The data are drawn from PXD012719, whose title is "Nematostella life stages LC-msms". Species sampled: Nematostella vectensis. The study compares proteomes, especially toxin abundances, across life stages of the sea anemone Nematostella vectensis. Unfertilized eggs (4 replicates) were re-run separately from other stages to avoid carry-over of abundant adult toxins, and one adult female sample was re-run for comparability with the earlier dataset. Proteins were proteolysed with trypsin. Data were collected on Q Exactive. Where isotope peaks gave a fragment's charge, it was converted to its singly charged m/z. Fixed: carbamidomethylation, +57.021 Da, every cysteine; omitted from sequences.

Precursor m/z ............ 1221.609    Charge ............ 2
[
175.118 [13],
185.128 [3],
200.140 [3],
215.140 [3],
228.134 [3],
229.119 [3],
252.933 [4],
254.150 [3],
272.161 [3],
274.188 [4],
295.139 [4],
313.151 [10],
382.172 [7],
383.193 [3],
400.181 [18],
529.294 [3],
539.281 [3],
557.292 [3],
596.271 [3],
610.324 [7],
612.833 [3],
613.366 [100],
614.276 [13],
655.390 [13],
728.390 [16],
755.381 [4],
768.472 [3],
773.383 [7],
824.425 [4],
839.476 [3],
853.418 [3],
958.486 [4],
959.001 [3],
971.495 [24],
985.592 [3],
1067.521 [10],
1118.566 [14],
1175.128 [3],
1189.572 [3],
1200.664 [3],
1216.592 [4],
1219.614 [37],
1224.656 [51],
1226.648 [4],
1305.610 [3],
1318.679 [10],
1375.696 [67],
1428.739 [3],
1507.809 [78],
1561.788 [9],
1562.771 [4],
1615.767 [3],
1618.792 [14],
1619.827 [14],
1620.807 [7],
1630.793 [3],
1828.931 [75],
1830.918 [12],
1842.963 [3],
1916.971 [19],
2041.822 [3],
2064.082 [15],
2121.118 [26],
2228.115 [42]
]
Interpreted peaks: 175.118: y1 | 274.188: y2 | 613.366: y5 | 728.390: y6 | 971.495: y8 | 1118.566: y9 | 1219.614: y10 | 1318.679: y11 | 1375.696: y12 | 1561.788: y13 | 1618.792: y14 | 1828.931: y16 | 958.486: y17(2+) | 2228.115: y20 | 614.276: b6 | 824.425: b8 | 1067.521: b10 | 596.271: b6-H2O | 295.139: PSQ-H2O internal | 313.151: PSQ internal | 400.181: PSQS internal | 610.324: PSQSPL internal
Plausible peptides:
1. VDPSQSPLGWGVTFGWDPELVR (prob. 0.99)
Modifications: none
Formula: C113H164N28O33
Explained intensity: 59%
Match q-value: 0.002
Observed mass: 2441.203 Da